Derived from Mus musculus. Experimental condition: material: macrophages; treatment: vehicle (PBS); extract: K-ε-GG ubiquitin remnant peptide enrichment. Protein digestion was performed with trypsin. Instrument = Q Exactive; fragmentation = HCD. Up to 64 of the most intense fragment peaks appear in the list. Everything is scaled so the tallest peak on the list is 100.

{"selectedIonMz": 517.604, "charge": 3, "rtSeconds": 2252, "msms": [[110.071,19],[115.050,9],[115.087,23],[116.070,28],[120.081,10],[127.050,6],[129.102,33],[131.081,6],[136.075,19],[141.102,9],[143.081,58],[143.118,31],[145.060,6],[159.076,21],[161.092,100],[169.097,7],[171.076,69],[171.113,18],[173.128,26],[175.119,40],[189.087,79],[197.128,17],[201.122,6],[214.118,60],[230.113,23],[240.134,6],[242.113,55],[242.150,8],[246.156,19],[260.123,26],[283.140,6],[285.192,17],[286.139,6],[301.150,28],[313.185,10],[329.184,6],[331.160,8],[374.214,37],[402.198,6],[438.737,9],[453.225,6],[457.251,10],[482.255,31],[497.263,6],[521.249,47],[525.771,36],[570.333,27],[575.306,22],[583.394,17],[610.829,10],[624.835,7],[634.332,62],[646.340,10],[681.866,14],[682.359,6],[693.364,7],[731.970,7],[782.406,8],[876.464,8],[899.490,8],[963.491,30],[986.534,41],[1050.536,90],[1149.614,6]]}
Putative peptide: TSAAAVSSK[GG]LM[Oxidation]QAR
Assignment confidence: 99%
Also possible: nothing close
Formula: C62H111N21O23S
Monoisotopic mass: 1549.7882 Da
Share of listed intensity explained: 78%
Cleavages seen: 12 of 13
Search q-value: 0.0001
From protein: Dedicator of cytokinesis protein 8 (Dock8, Q8C147)
Location: 887-900
Protein's organism: Mus musculus
Peaks accounted for: 115.087 int AA-CO, 131.081 int SA-CO, 143.081 int AA, 143.118 int AV-CO, 159.076 int SA, 161.092 a2, 171.076 b2-H2O, 171.113 int AV, 175.119 y1, 189.087 b2, 214.118 int AAA, 230.113 int SAA, 242.113 b3-H2O, 242.150 int AAV, 246.156 y2, 260.123 b3, 301.150 int SAAA, 313.185 int AAAV, 329.184 int AAVS, 331.160 b4, 374.214 y3, 402.198 b5, 438.737 y6^2, 457.251 y4-CH4SO, 482.255 y7^2, 521.249 y4, 525.771 y8^2, 570.333 y5-CH4SO, 575.306 y9^2, 610.829 y10^2, 634.332 y5, 646.340 y11^2, 681.866 y12^2, 876.464 y6, 986.534 y8-CH4SO, 1050.536 y8, 1149.614 y9